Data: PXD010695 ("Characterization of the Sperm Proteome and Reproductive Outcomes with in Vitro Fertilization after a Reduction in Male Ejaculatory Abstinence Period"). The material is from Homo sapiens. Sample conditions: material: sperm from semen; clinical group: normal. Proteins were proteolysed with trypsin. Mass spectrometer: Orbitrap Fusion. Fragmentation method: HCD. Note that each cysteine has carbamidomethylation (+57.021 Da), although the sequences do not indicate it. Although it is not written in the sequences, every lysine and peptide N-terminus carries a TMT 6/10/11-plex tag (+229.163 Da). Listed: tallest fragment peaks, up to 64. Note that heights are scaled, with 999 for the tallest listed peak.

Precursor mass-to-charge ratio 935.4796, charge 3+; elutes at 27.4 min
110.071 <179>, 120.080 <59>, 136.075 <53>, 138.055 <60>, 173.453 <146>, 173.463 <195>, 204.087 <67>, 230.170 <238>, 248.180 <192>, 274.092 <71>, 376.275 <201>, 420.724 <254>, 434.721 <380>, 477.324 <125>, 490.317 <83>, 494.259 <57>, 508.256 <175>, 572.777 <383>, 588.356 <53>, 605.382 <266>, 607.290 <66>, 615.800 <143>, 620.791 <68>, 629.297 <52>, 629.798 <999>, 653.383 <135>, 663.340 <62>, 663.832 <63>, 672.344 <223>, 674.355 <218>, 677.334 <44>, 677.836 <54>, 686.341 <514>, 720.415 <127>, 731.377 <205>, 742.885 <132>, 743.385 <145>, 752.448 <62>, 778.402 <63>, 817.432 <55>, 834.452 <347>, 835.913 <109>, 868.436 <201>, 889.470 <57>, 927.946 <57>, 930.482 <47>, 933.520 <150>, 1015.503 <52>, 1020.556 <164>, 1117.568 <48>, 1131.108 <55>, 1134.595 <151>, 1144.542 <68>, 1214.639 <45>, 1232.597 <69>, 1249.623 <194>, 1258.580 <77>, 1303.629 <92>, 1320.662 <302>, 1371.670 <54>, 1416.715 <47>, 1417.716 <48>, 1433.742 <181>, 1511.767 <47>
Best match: DLTDGHFENILADNSVNDQTK
Estimated confidence: 99%
Elemental formula: C114[13C]8H192N30[15N]2O43
Calculated mass: 2803.4030 Da
Mass error: +5.0 ppm
Bond coverage: 17 of 20
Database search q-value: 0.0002
Taxon: Homo sapiens
Precursor neutral mass: 2803.417 Da
Order not shown by the fragments: D1-D4
What each peak is: immonium H = 110.071, immonium F = 120.080, whole tag = 230.170, y1 = 376.275, b6 2+ = 434.721, y2 = 477.324, b7 2+ = 508.256, b8 2+ = 572.777, y3-NH3 = 588.356, y3 = 605.382, b9-H2O 2+ = 620.791, b9 2+ = 629.798, b4 = 674.355, b10-H2O 2+ = 677.334, b10-H2O 2+ isotope = 677.836, b10 2+ = 686.341, y4 = 720.415, b5 = 731.377, b11 2+ = 742.885, b11 2+ isotope = 743.385, b12 2+ = 778.402, y5-NH3 = 817.432, y5 = 834.452, b13 2+ = 835.913, b6 = 868.436, b15-NH3 2+ = 927.946, y6 = 933.520, b7 = 1015.503, y7 = 1020.556, y8-NH3 = 1117.568, y8 = 1134.595, b8 = 1144.542, y9-NH3 = 1232.597, y9 = 1249.623, b9 = 1258.580, y10-NH3 = 1303.629, y10 = 1320.662, b10 = 1371.670, y11-NH3 = 1416.715, y11-NH3 isotope = 1417.716, y11 = 1433.742